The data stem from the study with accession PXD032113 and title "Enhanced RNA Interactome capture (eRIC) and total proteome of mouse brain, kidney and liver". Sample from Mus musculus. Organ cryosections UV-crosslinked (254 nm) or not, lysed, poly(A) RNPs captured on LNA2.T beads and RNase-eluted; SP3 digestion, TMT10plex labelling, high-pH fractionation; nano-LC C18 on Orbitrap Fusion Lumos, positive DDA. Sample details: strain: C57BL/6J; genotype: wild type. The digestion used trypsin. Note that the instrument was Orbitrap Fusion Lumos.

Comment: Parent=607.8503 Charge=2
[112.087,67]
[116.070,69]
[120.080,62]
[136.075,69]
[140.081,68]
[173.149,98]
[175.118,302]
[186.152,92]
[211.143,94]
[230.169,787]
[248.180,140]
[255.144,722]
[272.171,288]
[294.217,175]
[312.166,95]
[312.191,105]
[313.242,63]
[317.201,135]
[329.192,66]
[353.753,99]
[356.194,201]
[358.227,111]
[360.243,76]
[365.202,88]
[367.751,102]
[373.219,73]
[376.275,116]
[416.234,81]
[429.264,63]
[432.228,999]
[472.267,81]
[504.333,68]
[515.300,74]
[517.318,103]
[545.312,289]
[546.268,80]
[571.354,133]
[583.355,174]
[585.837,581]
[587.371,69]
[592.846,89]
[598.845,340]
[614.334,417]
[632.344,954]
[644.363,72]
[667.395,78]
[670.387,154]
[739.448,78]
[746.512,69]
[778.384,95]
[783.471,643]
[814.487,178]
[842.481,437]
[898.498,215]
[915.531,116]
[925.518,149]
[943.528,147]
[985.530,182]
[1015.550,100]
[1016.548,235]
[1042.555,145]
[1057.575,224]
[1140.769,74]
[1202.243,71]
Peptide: [TMT6plex]-SDISPLTPR (confidence 99%)
Chemical formula: C50[13C]4H92N13[15N]O17; Calculated mass: 1213.6869 Da; Share of listed intensity explained: 65%; Bond coverage: 7 of 8; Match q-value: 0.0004; Neutral mass: 1213.686 Da
Interpreted peaks: Imm-R-NH3 (112.087), y1 (175.118), int(PL) (211.143), whole tag (230.169), y2-NH3 (255.144), y2 (272.171), int(PLT) (312.191), b1 (317.201), y3-NH3 (356.194), y3 (373.219), b2 (432.228), a3 (517.318), b3 (545.312), y5 (583.355), p-H2O++ (598.845), b4-H2O (614.334), b4 (632.344), y6 (670.387), y7 (783.471), a6 (814.487), b6 (842.481), y8 (898.498), a7 (915.531), b7-H2O (925.518), b7 (943.528)